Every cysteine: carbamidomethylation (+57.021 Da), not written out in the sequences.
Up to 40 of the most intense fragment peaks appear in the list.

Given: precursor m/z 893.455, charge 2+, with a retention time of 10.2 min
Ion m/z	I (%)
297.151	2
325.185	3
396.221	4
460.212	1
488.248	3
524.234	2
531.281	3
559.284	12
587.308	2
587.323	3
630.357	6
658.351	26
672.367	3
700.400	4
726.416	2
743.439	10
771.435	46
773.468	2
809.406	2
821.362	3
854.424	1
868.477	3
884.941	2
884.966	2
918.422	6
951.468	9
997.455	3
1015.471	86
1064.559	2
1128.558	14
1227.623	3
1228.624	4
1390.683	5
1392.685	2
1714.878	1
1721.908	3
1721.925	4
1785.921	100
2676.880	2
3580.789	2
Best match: APQVYVLPPPAEEM[+15.9949]TK, probability 99%
Mods: oxidation on M14
Share of listed intensity explained: 67%
Cleavages seen: 10 of 15
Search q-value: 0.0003
Neutral mass: 1784.895 Da
Order not fixed by the main ion series: P10-E12, E13-K16
Peak identities: b3 at 297.151; internal PQV at 325.185; b4 at 396.221; internal PQVY at 488.248; y4 at 524.234; b5 at 559.284; a6 at 630.357; b6 at 658.351; internal PQVYVL at 700.400; a7 at 743.439; b7 at 771.435; y14++ at 809.406; y7 at 821.362; y8-CH4SO at 854.424; b8 at 868.477; precursor-NH3++ at 884.941; y8 at 918.422; y9-CH4SO at 951.468; y9-H2O at 997.455; y9 at 1015.471; y10-CH4SO at 1064.559; y10 at 1128.558; y11 at 1227.623; y11 M+1 at 1228.624; y12 at 1390.683; y15 at 1714.878

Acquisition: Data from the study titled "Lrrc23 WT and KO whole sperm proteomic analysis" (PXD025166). The sample under study is from Mus musculus. Conditions of this sample: material: sperm; genotype: Lrrc23 knockout; extract: urea lysate, trypsin digest. Proteolytic enzyme: trypsin. Spectra were acquired on timsTOF Pro.